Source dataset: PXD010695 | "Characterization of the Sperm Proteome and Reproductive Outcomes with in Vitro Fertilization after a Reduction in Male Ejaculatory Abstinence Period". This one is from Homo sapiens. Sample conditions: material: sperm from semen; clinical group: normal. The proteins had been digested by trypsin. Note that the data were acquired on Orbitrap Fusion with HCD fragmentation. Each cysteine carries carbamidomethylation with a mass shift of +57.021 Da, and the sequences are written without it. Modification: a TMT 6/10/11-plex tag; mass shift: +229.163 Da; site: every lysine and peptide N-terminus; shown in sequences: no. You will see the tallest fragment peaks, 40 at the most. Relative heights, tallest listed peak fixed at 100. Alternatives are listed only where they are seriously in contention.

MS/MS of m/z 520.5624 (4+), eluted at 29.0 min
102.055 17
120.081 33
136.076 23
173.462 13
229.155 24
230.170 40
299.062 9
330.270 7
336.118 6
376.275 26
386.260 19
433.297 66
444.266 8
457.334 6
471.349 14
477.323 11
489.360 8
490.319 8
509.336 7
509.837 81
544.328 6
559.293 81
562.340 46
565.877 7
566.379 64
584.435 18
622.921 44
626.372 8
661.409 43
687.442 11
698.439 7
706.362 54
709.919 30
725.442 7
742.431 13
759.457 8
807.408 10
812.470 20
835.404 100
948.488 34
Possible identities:
1. DVDFELIKVEGK (99%)
PTMs: only the fixed ones; Elemental formula: C87[13C]12H162N17[15N]3O27; Intensity explained: 81%; Source protein: T-complex protein 1 subunit epsilon (CCT5, P48643); Location: 203-214; Species: Homo sapiens; Precursor neutral mass: 2078.220 Da
Explained peaks:
ion	m/z
y1	376.275
y2	433.297
y3	562.340
y4	661.409
y5^2+	509.837
y6^2+	566.379
y7^2+	622.921
y8^2+	687.442
b2	444.266
b3	559.293
b4	706.362
b5	835.404
b6	948.488
b8^2+	709.919
b9^2+	759.457
y3-H2O	544.328
a5	807.408
internal-KV	457.334
internal-IK	471.349
internal-LIK	584.435
immonium E	102.055
immonium F	120.081
intact tag	230.170